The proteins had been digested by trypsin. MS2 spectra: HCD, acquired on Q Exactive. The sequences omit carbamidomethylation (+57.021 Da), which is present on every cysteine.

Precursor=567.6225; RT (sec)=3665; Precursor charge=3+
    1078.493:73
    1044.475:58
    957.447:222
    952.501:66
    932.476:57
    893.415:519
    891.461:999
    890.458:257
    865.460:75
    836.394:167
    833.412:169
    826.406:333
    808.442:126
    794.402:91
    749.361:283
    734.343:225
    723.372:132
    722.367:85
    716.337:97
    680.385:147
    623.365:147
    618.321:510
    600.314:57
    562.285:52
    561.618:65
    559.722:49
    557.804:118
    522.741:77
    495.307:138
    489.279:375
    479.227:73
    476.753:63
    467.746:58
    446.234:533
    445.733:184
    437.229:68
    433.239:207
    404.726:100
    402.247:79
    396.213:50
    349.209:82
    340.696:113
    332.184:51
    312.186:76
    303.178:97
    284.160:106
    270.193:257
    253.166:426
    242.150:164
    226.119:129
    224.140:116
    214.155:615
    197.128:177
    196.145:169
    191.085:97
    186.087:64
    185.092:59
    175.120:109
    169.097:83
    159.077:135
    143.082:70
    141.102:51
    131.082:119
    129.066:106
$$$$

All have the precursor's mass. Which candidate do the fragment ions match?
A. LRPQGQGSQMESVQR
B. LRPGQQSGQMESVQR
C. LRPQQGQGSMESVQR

C. b and y ions matched: 14 for A, 13 for B and 22 for C.

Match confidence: high
Peak labels:
| m/z | ion |
|---|---|
| 175.12 | y1 |
| 303.18 | y2 |
| 402.25 | y3 |
| 489.28 | y4 |
| 618.32 | y5 |
| 749.36 | y6 |
| 836.39 | y7 |
| 893.42 | y8 |
| 1078.49 | y10 |
| 716.34 | y13²⁺ |
| 270.19 | b2 |
| 495.31 | b4 |
| 623.37 | b5 |
| 312.19 | b5²⁺ |
| 680.39 | b6 |
| 340.70 | b6²⁺ |
| 808.44 | b7 |
| 404.73 | b7²⁺ |
| 865.46 | b8 |
| 433.24 | b8²⁺ |
| 952.50 | b9 |
| 476.75 | b9²⁺ |
| 600.31 | y5-H2O |
| 253.17 | b2-NH3 |
| 332.18 | b6-NH3²⁺ |
| 396.21 | b7-NH3²⁺ |
| 467.75 | b9-H2O²⁺ |
| 561.62 | precursor-H2O³⁺ |
| 186.09 | QG internal |
| 226.12 | PQ internal |